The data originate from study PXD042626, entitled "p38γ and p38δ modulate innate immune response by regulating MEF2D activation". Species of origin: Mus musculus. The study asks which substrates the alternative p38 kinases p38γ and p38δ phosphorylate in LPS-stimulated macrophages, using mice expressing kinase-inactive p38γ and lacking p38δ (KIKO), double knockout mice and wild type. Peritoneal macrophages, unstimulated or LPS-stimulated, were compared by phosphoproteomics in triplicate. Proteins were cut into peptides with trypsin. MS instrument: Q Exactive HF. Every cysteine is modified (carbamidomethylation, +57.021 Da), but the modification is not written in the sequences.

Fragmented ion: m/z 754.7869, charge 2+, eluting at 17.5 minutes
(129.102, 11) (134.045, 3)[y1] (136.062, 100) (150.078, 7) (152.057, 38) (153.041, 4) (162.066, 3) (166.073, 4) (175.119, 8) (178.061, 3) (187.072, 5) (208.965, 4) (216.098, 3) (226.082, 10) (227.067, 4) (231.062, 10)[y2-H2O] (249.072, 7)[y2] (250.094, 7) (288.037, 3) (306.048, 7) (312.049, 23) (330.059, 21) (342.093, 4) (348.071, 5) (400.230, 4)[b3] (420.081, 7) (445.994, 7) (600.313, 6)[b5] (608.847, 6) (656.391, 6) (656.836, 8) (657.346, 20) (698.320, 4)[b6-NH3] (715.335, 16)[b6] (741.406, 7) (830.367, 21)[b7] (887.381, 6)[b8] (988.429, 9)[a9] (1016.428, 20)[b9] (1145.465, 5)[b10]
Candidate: KRDAEDDGEEDDD
Confidence: secure, 99%
Formula: C56H85N17O32 | Calculated mass: 1507.5547 Da | Error: +3.0 ppm | Species: Mus musculus | Measured neutral mass: 1507.559 Da | Order not shown by the fragments: K1-D3, A4-E5